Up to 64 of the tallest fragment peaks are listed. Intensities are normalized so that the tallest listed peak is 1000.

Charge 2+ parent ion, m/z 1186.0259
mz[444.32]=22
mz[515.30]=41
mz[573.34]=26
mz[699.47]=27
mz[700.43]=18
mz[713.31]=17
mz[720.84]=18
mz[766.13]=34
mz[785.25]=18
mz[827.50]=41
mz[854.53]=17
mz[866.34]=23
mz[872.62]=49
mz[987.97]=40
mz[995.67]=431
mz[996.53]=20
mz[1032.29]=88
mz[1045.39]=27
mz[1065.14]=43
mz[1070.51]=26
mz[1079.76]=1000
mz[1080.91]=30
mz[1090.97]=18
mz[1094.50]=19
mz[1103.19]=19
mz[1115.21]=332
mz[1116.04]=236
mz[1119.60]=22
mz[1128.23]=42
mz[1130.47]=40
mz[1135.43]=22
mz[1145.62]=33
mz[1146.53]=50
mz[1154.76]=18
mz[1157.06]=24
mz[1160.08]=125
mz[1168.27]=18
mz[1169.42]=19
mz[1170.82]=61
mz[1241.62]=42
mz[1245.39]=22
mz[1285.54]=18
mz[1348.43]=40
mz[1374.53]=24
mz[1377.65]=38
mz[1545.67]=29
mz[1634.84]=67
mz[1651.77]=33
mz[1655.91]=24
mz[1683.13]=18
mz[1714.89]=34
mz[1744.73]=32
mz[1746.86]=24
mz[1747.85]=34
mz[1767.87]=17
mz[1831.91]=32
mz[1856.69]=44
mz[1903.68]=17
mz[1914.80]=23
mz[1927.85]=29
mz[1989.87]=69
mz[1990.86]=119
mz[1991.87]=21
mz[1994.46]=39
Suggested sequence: AAAPAPEEEMDEC(cam)E(me)QALAAEPK (confidence 0.80)
Ions assigned:
y4	444.32
y5	515.30
y7	699.47
y8	827.50
y10	1130.47
y12	1374.53
y14	1634.84
y17	1989.87
y17^2	995.67
y19^2	1079.76
y20^2	1115.21
b9	866.34
b17	1856.69
b18	1927.85
y15-NH3	1746.86
b11-H2O	1094.50

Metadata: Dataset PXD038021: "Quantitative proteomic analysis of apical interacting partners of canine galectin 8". This sample is of Canis lupus familiaris origin. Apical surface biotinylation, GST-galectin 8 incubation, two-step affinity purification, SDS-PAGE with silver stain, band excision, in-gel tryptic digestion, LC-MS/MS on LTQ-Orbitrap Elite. Sample details: treatment: GST-galectin 8 pull-down; extract: apical biotinylation and two-step affinity purification. Protease: trypsin. Acquisition: CID on LTQ Orbitrap Elite. Fragment tolerance: 0.5 m/z.